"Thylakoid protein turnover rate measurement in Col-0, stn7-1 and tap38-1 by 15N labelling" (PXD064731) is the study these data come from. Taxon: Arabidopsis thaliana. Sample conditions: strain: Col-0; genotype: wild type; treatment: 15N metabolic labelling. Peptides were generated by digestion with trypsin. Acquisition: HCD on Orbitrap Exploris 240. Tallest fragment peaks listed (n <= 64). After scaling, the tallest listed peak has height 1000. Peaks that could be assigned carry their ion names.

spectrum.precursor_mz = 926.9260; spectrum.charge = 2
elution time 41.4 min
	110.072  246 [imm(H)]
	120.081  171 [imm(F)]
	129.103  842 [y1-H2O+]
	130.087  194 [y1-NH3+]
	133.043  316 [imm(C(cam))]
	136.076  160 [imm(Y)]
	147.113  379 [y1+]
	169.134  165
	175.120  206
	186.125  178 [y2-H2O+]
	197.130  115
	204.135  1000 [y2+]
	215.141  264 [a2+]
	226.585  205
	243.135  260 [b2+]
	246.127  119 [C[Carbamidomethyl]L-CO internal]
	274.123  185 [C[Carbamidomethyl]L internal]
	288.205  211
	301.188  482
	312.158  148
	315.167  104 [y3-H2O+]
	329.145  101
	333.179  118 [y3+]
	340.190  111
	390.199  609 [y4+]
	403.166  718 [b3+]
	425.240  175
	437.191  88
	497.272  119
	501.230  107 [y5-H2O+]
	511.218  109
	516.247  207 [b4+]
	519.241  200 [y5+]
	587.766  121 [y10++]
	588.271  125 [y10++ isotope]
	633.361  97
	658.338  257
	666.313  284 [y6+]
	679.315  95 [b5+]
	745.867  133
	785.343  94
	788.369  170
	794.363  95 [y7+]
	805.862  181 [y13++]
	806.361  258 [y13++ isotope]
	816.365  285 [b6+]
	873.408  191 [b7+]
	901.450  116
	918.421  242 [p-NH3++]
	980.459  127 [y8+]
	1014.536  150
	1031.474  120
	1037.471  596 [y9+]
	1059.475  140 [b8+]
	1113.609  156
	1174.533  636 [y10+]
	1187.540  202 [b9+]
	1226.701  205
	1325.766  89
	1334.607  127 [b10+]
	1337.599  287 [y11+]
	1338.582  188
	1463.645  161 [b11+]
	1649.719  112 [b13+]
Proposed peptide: LEC[Carbamidomethyl]LYHGWQFEGEGK (confidence 99%)
Calculated monoisotopic mass: 1851.8250 Da
Mass error: +6.7 ppm
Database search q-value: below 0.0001
Observed mass: 1851.837 Da
Order not fixed by the main ion series: L1-E2